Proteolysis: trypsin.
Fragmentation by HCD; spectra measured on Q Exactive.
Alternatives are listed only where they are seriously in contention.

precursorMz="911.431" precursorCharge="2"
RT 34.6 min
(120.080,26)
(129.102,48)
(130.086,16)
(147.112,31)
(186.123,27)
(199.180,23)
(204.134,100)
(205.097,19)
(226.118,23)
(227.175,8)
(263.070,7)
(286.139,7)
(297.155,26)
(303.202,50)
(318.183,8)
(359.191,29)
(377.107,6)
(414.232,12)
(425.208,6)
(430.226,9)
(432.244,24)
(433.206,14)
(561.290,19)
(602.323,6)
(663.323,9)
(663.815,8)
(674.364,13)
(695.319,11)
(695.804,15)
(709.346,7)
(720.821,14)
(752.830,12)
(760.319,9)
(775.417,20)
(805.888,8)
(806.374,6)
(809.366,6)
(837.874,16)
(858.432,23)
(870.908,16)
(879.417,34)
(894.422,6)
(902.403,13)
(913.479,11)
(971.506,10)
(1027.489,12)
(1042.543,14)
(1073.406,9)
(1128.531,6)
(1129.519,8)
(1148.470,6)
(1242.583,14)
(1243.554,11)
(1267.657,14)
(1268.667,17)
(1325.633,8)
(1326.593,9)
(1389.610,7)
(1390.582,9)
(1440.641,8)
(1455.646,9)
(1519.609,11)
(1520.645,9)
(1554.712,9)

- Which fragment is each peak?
  147.11: y1
204.13: y2
303.20: y3
432.24: y4
561.29: y5
674.36: y6
775.42: y7
1027.49: y9
1128.53: y10
1242.58: y11
1389.61: y12
695.32: y12 2+
752.83: y13 2+
809.37: y14 2+
837.87: y15 2+
205.10: b2
318.18: b3
433.21: b4
1148.47: b10
1390.58: b12
695.80: b12 2+
1519.61: b13
760.32: b13 2+
129.10: y1-H2O
130.09: y1-NH3
186.12: y2-H2O
414.23: y4-H2O
1325.63: y12-CH4SO
805.89: y15-CH4SO 2+
1243.55: b11-H2O
1326.59: b12-CH4SO
879.42: prec-CH4SO 2+
902.40: prec-H2O 2+
263.07: DM[+15.9949] internal
286.14: GID internal
120.08: immonium F

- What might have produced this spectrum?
  FGIDM[+15.9949]NTDHTLEEVGK (strong, 90%)

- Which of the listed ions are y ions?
  y1, y2, y3, y4, y5, y6, y7, y9, y10, y11, y12, y13, y14 and y15.